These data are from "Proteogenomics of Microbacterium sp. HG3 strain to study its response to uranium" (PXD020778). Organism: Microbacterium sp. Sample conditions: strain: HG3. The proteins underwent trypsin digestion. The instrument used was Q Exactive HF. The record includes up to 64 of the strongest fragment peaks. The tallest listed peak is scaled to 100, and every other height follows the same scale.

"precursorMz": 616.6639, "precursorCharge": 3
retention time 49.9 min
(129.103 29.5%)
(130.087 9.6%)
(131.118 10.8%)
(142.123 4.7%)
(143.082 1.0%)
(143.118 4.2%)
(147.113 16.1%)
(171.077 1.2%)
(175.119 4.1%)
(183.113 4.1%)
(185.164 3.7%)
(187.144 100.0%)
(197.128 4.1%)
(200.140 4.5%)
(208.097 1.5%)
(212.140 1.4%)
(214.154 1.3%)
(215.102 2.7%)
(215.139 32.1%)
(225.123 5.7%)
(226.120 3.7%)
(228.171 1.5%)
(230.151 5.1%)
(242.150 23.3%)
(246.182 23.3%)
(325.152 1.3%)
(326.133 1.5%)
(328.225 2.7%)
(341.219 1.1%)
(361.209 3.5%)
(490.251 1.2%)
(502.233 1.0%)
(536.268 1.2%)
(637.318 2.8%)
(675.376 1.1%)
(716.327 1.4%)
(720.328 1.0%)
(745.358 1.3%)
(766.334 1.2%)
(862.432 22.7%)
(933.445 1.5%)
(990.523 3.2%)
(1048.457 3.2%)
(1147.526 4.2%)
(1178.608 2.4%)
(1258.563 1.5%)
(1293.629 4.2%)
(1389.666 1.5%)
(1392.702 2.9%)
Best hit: TILQVDSTKPQFEDVK - 99%
Modified residues: none; Elemental formula: C82H134N20O28; Calculated mass: 1846.9676 Da; Bond coverage: 12 of 15; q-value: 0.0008; Specificity: one end was not made by the enzyme
Marked peaks:
129.103,y1-H2O
130.087,y1-NH3
147.113,y1
187.144,a2
197.128,b2-H2O
212.140,internal TK-H2O
214.154,internal LQ-CO
215.102,internal VD
215.139,b2
226.120,internal PQ
228.171,y2-H2O
230.151,internal TK
242.150,internal LQ
246.182,y2
328.225,b3
341.219,internal LQV
361.209,y3
490.251,y4
502.233,internal PQFE
637.318,y5
716.327,internal PQFEDV
862.432,y7
990.523,y8
1178.608,y10
1293.629,y11
1392.702,y12